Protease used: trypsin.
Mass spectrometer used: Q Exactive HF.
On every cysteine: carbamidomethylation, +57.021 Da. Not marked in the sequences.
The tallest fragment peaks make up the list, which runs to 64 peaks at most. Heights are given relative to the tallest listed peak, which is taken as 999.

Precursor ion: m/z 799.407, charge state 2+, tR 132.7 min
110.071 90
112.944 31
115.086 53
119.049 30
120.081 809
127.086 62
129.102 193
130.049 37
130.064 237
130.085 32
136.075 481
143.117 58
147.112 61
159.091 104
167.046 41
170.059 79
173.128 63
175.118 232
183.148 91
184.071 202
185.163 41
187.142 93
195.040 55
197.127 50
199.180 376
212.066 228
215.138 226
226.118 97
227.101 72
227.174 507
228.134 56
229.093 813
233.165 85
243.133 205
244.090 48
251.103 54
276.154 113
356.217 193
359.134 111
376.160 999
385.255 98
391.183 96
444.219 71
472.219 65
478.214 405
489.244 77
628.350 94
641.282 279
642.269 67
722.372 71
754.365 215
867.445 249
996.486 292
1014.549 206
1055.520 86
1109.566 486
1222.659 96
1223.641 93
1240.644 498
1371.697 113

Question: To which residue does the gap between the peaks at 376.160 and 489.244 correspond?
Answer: Delta = 113.084; match: leucine or isoleucine (L/I) (residue mass 113.084).

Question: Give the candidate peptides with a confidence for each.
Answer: NNFILELLYSDEK
P(correct): 99%
Could also be: none close

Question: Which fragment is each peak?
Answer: 120.081 imm(F) | 129.102 y(1)-H2O | 130.085 y(1)-NH3 | 136.075 imm(Y) | 147.112 y(1) | 199.180 internal IL-CO | 212.066 b(2)-NH3 | 215.138 internal LE-CO | 227.174 internal IL | 229.093 b(2) | 243.133 internal LE | 251.103 internal YS | 276.154 y(2) | 356.217 internal ILE | 359.134 b(3)-NH3 | 376.160 b(3) | 391.183 y(3) | 472.219 b(4)-NH3 | 478.214 y(4) | 489.244 b(4) | 641.282 y(5) | 754.365 y(6) | 867.445 y(7) | 996.486 y(8) | 1109.566 y(9) | 1222.659 y(10)

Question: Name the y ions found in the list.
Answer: y1, y2, y3, y4, y5, y6, y7, y8, y9 and y10.

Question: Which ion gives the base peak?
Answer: m/z 376.160 is b(3): the first 3 residues (NNF), charge 1+.

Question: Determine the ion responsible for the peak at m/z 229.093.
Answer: m/z 229.093 is assigned as b(2), that is, the first 2 residues (NN), charge 1+.